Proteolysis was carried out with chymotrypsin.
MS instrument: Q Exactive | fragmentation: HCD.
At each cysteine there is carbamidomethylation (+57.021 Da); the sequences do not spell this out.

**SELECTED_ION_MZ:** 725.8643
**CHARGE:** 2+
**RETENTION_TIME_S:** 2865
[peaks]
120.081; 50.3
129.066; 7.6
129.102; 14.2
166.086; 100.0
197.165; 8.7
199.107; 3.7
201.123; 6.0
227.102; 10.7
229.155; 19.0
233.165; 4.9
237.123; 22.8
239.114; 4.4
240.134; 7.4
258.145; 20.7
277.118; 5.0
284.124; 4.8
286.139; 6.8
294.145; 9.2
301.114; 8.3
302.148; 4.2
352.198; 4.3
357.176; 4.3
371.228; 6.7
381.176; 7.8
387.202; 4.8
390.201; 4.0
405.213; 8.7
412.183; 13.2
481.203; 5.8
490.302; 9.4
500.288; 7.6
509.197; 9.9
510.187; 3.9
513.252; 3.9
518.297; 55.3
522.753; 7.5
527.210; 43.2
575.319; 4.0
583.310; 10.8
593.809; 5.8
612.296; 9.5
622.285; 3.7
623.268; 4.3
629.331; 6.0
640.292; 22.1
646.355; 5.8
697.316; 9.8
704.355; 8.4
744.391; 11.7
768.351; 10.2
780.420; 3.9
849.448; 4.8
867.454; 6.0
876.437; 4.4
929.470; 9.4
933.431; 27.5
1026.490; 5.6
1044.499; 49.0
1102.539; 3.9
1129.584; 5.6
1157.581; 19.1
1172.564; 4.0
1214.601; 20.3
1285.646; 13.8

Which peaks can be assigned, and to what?
m/z 166.086: y1 +F
m/z 237.123: y2 +A
m/z 294.145: y3 +G
m/z 933.431: y9
m/z 258.145: b2 +KE
m/z 405.213: b3 +F
m/z 518.297: b4 +L
m/z 744.391: b6 +PE
m/z 929.470: b8 +GQ
m/z 1044.499: b9 +D
m/z 522.753: b9²⁺
m/z 1157.581: b10 +I
m/z 1214.601: b11 +G
m/z 1285.646: b12 +A
m/z 240.134: b2-H2O
m/z 387.202: b3-H2O
m/z 500.288: b4-H2O
m/z 1026.490: b9-H2O
m/z 490.302: a4
m/z 1129.584: a10
m/z 129.066: internal-GA
m/z 199.107: internal-PE-CO
m/z 227.102: internal-PE
m/z 277.118: internal-EF
m/z 284.124: internal-PEG
m/z 286.139: internal-DIG
m/z 301.114: internal-GQD
m/z 357.176: internal-QDI
m/z 390.201: internal-EFL
m/z 412.183: internal-PEGQ
m/z 527.210: internal-PEGQD
m/z 640.292: internal-PEGQDI
m/z 120.081: immonium F

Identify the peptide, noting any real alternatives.
* KEFLPEGQDIGAF, 0.99

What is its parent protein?
Eukaryotic translation initiation factor 4 gamma 1 (EIF4G1, Q04637), residues 1404 to 1416.

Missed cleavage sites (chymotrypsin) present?
missed=1; after F3.

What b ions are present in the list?
b2, b3, b4, b6, b8, b9, b10, b11 and b12.